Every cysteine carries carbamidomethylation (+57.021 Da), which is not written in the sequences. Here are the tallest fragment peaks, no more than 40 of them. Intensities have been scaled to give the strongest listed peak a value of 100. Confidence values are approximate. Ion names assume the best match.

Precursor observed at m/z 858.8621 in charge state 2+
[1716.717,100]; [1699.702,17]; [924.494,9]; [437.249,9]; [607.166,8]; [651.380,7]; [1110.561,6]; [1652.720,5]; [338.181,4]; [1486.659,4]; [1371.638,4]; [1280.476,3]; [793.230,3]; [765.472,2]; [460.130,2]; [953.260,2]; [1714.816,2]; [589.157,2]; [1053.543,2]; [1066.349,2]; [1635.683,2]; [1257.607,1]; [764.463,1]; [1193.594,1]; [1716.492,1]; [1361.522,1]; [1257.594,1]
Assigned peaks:
y2 338.18
y3 437.25
y4 651.38
y5 764.46
y6 924.49
y7 1053.54
y8 1110.56
y9 1257.59
y10 1371.64
y11 1486.66
b4 460.13
b5 607.17
b7 793.23
b8 953.26
b9 1066.35
b10 1280.48
y9-CH4SO 1193.59
b5-H2O 589.16
b11-H2O 1361.52
precursor 1716.72
Best hit: DDDNM[Oxidation]GECLK[hydroxyisobutyryl]VYR
Estimated confidence: 0.90
Modified residues: oxidation on M5 and hydroxyisobutyrylation on K10
Molecular formula: C69H109N19O28S2
Monoisotopic mass: 1715.7131 Da
Error: -2.0 ppm
Bond coverage: 10 of 12
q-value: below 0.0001
Measured neutral mass: 1715.710 Da
Residues whose order the peaks leave open: Y12-R13

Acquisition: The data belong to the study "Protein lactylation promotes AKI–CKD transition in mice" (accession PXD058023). The sample comes from Mus musculus. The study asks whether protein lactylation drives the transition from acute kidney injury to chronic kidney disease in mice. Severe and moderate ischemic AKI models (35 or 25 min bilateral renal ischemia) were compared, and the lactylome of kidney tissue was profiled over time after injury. The digest was prepared with trypsin. The instrument in this experiment was timsTOF Pro. Processing: isotope clusters collapsed and converted to charge 1; other peaks left as measured.